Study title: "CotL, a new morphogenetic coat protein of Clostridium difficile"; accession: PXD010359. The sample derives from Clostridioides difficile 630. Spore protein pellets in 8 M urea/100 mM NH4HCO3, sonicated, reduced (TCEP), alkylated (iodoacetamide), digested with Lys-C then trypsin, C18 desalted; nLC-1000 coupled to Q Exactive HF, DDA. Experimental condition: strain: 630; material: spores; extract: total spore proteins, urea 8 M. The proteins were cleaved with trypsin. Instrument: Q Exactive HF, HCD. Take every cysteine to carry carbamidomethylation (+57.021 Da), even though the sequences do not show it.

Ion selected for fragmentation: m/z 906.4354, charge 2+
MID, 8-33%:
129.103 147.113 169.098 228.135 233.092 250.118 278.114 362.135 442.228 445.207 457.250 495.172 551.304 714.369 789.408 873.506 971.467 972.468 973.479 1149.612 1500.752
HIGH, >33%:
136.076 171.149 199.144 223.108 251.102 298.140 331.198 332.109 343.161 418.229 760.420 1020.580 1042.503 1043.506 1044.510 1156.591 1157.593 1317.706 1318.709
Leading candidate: YSEDPAEFISAALSPSK (0.99)
Mods: none
Calculated monoisotopic mass: 1810.8625 Da
Precursor mass error: -3.5 ppm
Intensity explained: 49%
Backbone bonds with an ion: 9 of 16
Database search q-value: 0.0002
From protein: Transcription termination/antitermination protein NusA (nusA, Q18BH2)
Observed mass: 1810.856 Da
Order not fixed by the main ion series: Y1-S2, E3-D4, P5-A6, S10-L13, P15-S16
Fragment assignments:
  136.076 imm. Y
  331.198 y3
  760.420 y8
  1318.709 y13 iso1
  223.108 a2
  418.229 y4
  1020.580 y10
  251.102 b2
  1317.706 y13
  298.140 internal PAE
  332.109 internal SED
  873.506 y9
  233.092 b2-H2O
  495.172 b4
  147.113 y1
  445.207 internal PAEF
  129.103 y1-H2O
  1149.612 y11
  362.135 b3-H2O